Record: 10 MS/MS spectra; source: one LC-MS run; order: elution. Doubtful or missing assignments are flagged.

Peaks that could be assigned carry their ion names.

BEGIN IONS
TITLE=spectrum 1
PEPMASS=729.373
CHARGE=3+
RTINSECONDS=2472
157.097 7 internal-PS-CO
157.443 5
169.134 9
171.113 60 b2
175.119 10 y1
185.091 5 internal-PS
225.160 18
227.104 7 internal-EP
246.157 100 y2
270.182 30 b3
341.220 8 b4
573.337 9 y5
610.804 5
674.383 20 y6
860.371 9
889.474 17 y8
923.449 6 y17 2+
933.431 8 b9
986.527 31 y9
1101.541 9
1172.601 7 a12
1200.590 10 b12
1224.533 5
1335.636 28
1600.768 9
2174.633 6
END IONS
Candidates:
#1 VAVAPEQSEPVAPSQTVLDAR and a sodium ion in place of a proton (+21.982 Da), position not fixed by the fragments [90%]

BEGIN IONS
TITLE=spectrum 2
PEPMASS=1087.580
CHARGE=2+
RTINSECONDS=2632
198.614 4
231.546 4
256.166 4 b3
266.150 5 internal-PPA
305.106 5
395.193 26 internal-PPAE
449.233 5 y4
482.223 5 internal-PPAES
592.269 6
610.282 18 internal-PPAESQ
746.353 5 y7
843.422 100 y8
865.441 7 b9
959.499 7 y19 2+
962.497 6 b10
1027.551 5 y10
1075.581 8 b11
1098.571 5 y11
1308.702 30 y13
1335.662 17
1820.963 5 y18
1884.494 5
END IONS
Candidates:
#1 AALPPAESQPIAALPPAESQSK at M+1 [90%]
Formula: C96H157N25O32
Calculated mass: 2172.1426 Da
Cleavages seen: 9 of 21
Residues whose order the peaks leave open: A1-L3, P5-Q9, A13-L14, P16-E18, S19-K22

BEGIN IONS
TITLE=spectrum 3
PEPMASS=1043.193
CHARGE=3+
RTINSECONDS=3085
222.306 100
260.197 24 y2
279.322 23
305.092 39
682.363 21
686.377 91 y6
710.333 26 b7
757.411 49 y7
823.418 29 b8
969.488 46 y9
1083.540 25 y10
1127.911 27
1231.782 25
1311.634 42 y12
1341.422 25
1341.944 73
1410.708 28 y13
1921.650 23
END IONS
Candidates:
#1 TDTVHGVLAGVSVHDDIVVENPDAPEAEIK at M+1 [90%]
Formula: C135H216N36O49
Calculated mass: 3125.5517 Da
Cleavages seen: 9 of 29
Residues whose order the peaks leave open: T1-V7, A9-I17, V19-E20, P22-D23, P25-E28, I29-K30

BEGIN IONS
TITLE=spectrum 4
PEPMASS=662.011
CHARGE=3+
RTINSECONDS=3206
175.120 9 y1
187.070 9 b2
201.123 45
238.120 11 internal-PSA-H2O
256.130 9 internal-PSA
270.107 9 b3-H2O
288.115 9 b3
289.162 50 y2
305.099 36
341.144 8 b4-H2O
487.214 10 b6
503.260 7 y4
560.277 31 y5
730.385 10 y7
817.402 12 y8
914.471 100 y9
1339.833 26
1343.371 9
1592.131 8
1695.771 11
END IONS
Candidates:
#1 N[+0.9840]ATAGAAGIGSVVPSAVGVDNR [90%]
Formula: C82H138N26O31
Calculated mass: 1983.0021 Da
Cleavages seen: 10 of 21
Residues whose order the peaks leave open: N1-A2, A4-A6, A7-V13, A16-V17, V19-D20

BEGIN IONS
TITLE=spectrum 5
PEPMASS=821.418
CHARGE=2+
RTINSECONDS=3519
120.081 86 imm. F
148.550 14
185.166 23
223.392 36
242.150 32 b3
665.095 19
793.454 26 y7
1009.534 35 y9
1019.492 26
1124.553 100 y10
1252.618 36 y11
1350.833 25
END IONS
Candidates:
#1 AGLFQDSESLVGVYR at M+1 [90%]
Formula: C73H113N19O24
Calculated mass: 1639.8206 Da
Cleavages seen: 5 of 14
Residues whose order the peaks leave open: A1-L3, S7-E8, S9-R15

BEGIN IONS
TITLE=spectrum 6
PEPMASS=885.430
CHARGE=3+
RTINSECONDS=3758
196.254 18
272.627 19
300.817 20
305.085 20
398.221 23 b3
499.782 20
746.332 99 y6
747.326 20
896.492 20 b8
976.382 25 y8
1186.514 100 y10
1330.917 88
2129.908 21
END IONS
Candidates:
#1 FIHLTANVDELDVPLDDPETDER at M+1 [60%]

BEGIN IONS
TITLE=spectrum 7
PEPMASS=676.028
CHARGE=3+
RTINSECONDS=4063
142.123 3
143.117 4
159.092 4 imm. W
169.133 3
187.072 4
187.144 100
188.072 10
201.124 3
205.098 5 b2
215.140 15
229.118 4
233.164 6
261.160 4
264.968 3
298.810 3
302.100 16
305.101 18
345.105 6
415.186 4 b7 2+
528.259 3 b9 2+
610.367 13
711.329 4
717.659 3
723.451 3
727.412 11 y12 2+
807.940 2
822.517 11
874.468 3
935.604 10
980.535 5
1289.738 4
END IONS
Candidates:
#1 GFHETAWIINRFAHVAR at M+1 [65%]

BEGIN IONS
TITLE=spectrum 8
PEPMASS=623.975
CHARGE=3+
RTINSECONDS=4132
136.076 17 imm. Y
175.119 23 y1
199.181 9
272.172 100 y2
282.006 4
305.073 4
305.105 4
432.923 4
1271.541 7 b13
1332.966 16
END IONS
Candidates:
#1 M[+15.9949]YGDIYGGRAGGGARVPR at M+1 [50%]

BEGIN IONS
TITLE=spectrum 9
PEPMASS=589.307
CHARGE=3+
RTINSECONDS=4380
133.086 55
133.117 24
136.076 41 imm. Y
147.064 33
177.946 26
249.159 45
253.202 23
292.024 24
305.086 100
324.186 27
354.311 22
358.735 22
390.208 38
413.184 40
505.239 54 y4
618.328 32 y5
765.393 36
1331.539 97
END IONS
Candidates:
#1 ADRLGGLLMYGIPNM[+15.9949]K at M+1 [40%]

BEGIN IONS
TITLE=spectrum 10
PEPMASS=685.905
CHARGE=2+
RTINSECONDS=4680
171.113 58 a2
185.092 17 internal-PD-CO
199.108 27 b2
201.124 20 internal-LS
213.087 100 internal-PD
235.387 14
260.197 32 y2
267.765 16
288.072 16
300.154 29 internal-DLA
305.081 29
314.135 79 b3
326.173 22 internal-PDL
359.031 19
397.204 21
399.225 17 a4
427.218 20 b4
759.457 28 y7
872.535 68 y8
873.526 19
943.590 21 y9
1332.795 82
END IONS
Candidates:
#1 TPDLALSLADILK at M+1 [99%]
Formula: C62H108N14O20
Calculated mass: 1368.7864 Da
Cleavages seen: 6 of 12
Residues whose order the peaks leave open: T1-P2, S7-I11, L12-K13

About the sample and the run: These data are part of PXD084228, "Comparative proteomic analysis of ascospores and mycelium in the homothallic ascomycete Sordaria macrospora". The material is from Sordaria macrospora. Mycelium (liquid SWG, 4 days) or ascospores (solid SWG, 9-12 days) ground in liquid nitrogen, lysed; 12% SDS-PAGE lanes cut into 6 slices, in-gel digestion, C18 STAGE tips; nanoLC C18 on Q Exactive HF, data-dependent top-10 HCD. Conditions of this sample: genotype: wild type; medium: SWG medium. Digestion of the proteins employed trypsin. For these measurements the instrument was Q Exactive HF and fragmentation was done by HCD.